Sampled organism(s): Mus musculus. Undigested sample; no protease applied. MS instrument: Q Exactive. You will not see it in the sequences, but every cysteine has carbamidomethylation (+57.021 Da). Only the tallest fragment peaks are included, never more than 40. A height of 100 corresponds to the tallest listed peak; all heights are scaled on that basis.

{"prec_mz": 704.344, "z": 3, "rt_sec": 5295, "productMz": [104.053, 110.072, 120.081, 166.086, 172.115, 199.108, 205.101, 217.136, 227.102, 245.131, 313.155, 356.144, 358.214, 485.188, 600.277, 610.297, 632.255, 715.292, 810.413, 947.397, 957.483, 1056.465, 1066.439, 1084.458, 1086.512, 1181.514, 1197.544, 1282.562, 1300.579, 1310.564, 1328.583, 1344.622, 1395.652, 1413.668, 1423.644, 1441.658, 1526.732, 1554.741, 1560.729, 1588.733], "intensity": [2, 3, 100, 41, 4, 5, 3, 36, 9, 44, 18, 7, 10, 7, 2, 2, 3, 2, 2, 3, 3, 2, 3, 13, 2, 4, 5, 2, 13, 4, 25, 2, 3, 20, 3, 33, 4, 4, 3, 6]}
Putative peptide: MLLPEEEFTVDHPFIFF (0.90)
Modifications: none
Elemental formula: C103H143N19O27S
Monoisotopic mass: 2110.0122 Da
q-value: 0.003
From protein: Leukocyte elastase inhibitor A (Serpinb1a, Q9D154)
Taxon: Mus musculus
Precursor neutral mass: 2110.010 Da
Order not shown by the fragments: M1-L2, P4-H12, P13-I15
Fragment assignments: immonium M (104.05), immonium H (110.07), immonium F (120.08), y1 (166.09), int. PE-CO (199.11), a2 (217.14), int. PE (227.10), b2 (245.13), y2 (313.16), int. PEE (356.14), b3 (358.21), int. PEEE (485.19), int. PEEEF (632.26), a12 (1413.67), b12-H2O (1423.64), b12 (1441.66)